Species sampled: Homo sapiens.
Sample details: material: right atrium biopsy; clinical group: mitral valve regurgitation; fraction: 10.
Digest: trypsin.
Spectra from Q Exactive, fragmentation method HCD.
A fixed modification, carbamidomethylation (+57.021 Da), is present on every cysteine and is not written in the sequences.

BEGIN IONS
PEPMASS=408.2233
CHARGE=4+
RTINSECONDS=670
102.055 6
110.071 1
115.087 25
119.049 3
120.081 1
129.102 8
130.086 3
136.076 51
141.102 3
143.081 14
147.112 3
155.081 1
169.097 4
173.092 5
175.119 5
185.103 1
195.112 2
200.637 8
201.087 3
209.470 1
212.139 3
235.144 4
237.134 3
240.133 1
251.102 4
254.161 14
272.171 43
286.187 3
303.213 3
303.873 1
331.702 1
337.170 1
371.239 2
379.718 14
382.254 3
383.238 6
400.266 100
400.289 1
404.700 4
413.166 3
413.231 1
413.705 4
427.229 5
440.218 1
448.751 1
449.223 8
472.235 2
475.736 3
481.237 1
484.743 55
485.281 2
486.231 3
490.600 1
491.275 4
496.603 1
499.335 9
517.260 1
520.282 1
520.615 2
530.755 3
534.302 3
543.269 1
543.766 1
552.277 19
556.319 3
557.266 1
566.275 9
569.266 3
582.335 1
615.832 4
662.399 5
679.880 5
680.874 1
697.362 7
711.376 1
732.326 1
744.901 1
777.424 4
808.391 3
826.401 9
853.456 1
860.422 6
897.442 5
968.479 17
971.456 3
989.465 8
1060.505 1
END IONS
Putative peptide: AAEKRPAEDYVPRK
P(correct): 0.99
Modifications: none
Chemical formula: C71H116N22O22
Calculated monoisotopic mass: 1628.8635 Da
Neutral mass: 1628.864 Da
Fragment matches:
  400.27 y3
  484.74 b9(2+)
  136.08 imm(Y)
  115.09 a2
  968.48 b9
  254.16 internal RP
  143.08 b2
  566.28 b10(2+)
  499.34 y4
  200.64 y3(2+)
  129.10 y1-H2O
  102.06 imm(E)
  383.24 y3-NH3
  679.88 y11(2+)
  173.09 internal AE-CO
  427.23 b8(2+)
  662.40 y5
  615.83 y10(2+)
  169.10 internal PA
  777.42 y6
  147.11 y1
  475.74 b9-H2O(2+)
  303.21 y2
  413.17 internal PAED
  382.25 y3-H2O
  201.09 internal AE
  141.10 internal PA-CO
  130.09 y1-NH3
  286.19 y2-NH3
  556.32 b5
  485.28 internal AEKR
  331.70 y5(2+)
  496.60 y12(3+)
  520.28 y13(3+)
  557.27 b10-H2O(2+)
  853.46 b8